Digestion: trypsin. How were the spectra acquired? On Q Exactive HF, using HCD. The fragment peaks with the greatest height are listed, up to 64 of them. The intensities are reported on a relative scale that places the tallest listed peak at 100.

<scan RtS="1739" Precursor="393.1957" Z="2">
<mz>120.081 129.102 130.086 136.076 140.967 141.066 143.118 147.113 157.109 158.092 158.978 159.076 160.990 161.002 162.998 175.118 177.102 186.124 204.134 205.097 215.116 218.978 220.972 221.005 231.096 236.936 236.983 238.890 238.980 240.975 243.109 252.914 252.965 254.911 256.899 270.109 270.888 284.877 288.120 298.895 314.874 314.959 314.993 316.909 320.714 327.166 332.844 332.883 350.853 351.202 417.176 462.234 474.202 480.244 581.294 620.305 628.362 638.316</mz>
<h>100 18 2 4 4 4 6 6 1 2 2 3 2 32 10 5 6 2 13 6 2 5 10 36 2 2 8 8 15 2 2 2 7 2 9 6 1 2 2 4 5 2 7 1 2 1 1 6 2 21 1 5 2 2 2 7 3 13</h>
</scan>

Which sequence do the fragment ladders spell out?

The precursor sits at m/z 393.1957 with charge 2+, so the neutral mass is 784.377 Da.

y series, read from the C-terminus, beginning at water plus a proton (19.018):
y1 147.113: +128.095 = K
y2 204.134: +57.021 = G
y3 351.202: +147.068 = F
y4 480.244: +129.042 = E
y5 581.294: +101.050 = T
y6 638.316: +57.022 = G
Remaining mass between the last y ion and MH+: 147.07 = F

Answer: the peptide is FGTEFGK, with calculated mass 784.376 Da.

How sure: secure, 99%
Ion assignments:
120.081	immonium F
351.202	y3
129.102	y1-H2O
204.134	y2
638.316	y6
620.305	y6-H2O
270.109	int GTE-H2O
147.113	y1
177.102	a2
205.097	b2
462.234	y4-H2O
141.066	int GT-H2O
159.076	int GT
288.120	int GTE
186.124	y2-H2O
130.086	y1-NH3
480.244	y4
581.294	y5
231.096	int TE
417.176	b4-H2O